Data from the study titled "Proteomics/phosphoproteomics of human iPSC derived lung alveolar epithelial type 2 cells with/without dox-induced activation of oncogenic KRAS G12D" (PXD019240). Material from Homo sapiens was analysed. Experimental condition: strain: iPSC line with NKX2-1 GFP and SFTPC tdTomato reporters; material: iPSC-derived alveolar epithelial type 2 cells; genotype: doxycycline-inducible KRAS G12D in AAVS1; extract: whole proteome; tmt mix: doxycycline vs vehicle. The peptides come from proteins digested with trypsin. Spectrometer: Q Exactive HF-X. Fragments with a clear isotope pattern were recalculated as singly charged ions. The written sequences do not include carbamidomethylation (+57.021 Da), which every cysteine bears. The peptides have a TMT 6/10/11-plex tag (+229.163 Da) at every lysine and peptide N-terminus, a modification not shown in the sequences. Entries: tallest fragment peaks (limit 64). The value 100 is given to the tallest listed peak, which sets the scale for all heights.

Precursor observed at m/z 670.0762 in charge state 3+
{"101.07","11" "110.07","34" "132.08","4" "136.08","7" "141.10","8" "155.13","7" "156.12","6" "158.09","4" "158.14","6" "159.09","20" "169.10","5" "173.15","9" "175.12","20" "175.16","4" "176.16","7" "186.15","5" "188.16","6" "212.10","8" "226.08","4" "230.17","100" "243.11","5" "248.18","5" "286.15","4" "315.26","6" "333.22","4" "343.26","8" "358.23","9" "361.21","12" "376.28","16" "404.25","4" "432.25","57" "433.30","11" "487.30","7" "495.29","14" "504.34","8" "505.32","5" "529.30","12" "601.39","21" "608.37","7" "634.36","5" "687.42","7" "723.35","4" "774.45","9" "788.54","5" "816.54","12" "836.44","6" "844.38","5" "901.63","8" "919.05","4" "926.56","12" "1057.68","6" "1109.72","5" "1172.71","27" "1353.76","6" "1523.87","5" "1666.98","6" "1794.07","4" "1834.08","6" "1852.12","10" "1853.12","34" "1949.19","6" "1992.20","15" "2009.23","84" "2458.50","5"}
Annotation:
Imm-Q	101.07
Imm-Y	136.08
y1-NH3	158.09
y1	175.12
cleaved tag	230.17
a1	315.26
b1	343.26
y5	1109.72
b10	1834.08
Sequences that fit:
1. IQGIEEYKKGR: 0.90
Modified residues: only the fixed ones | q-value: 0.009 | Protein match: Cytoplasmic dynein 1 light intermediate chain 1 (DYNC1LI1, Q9Y6G9) | Protein positions: 87-97 | Protein's organism: Homo sapiens | Neutral mass: 2007.207 Da